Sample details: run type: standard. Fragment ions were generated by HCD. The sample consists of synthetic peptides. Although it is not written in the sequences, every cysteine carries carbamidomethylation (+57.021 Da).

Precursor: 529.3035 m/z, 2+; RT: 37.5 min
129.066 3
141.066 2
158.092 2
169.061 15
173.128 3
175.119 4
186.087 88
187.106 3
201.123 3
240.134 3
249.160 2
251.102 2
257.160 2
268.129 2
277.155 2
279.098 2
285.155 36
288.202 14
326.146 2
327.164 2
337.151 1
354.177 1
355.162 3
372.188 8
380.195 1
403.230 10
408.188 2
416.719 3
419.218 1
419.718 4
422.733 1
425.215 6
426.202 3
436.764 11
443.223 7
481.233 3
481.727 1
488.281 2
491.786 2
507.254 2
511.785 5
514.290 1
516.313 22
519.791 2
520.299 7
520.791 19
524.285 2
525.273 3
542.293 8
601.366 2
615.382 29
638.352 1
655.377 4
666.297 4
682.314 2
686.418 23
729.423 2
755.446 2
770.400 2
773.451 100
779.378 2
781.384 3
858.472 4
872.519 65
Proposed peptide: GQVSAVLDIR (confident)
PTMs: none; Formula: C45H80N14O15; Precursor mass error: -0.3 ppm; Matched intensity: 87%; Bond coverage: 8 of 9
Fragment assignments: 175.119 is y1 | 288.202 is y2 | 403.230 is y3 | 516.313 is y4 | 615.382 is y5 | 686.418 is y6 | 773.451 is y7 | 872.519 is y8 | 436.764 is y8(2+) | 186.087 is b2 | 285.155 is b3 | 372.188 is b4 | 443.223 is b5 | 542.293 is b6 | 655.377 is b7 | 770.400 is b8 | 755.446 is y7-H2O | 491.786 is y9-H2O(2+) | 169.061 is b2-NH3 | 268.129 is b3-NH3 | 354.177 is b4-H2O | 355.162 is b4-NH3 | 425.215 is b5-H2O | 426.202 is b5-NH3 | 524.285 is b6-H2O | 638.352 is b7-NH3 | 158.092 is a2 | 257.160 is a3 | 520.299 is precursor-H2O(2+) | 520.791 is precursor-NH3(2+) | 187.106 is int. VS